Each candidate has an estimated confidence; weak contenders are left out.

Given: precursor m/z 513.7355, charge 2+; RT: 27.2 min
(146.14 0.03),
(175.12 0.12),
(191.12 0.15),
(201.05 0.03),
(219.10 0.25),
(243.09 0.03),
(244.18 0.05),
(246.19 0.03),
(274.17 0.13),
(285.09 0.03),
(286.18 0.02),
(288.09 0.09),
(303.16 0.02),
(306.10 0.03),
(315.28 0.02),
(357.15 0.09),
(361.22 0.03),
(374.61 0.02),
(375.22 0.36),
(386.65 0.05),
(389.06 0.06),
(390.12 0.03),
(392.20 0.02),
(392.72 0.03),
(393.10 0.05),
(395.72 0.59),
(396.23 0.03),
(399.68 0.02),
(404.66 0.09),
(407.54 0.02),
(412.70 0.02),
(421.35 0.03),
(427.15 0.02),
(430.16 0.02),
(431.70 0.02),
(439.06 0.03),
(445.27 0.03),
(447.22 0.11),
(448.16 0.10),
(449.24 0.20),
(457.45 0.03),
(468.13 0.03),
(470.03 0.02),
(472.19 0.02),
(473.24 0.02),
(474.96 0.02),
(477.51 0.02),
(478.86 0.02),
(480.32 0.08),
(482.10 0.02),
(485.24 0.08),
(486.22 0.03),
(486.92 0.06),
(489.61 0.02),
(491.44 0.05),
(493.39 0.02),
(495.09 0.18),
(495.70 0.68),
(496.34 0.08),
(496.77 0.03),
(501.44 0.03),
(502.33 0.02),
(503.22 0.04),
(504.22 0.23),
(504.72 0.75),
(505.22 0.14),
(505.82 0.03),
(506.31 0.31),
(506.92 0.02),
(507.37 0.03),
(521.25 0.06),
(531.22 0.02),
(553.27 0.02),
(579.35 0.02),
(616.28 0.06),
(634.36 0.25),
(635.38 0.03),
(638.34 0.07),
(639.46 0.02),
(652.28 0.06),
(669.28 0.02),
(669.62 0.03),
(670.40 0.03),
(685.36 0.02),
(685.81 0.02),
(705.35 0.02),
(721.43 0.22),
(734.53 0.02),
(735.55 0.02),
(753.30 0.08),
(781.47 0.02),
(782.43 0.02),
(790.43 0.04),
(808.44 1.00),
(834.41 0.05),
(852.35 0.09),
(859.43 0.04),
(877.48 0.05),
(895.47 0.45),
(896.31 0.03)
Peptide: MSSSQMTVR
Match probability: 99%
Modified residues: none; Theoretical neutral mass: 1025.4634 Da; Precursor error: -6.8 ppm; Matched intensity: 63%; Bond coverage: 8 of 8; Protein match: Pyruvate dehydrogenase E1 component subunit beta (AB1Y20_019886, A0AB34JWF9); Location: 24-32; Protein's organism: Prymnesium parvum; Measured neutral mass: 1025.456 Da
Marked peaks:
175.12 y1
191.12 a2
201.05 b2-H2O
219.10 b2
274.17 y2
288.09 b3-H2O
306.10 b3
357.15 y3-H2O
375.22 y3
393.10 b4
395.72 y7-H2O^2
404.66 y7^2
503.22 b5-H2O
504.22 b5-NH3
504.72 parent-H2O^2
506.31 y4
521.25 b5
634.36 y5
635.38 y5 isotope
652.28 b6
721.43 y6
753.30 b7
790.43 y7-H2O
808.44 y7
834.41 b8-H2O
852.35 b8
877.48 y8-H2O
895.47 y8
896.31 y8 isotope

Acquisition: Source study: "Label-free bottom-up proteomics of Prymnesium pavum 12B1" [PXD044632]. organism=Prymnesium parvum. Sample details: strain: 12B1; material: lyophilized cell pellet; extract: tryptic peptides (urea/SDS lysate). Digestion enzyme: trypsin. Fragmentation by CID; spectra measured on Orbitrap Fusion. Fragment m/z values are accurate only to about 0.5.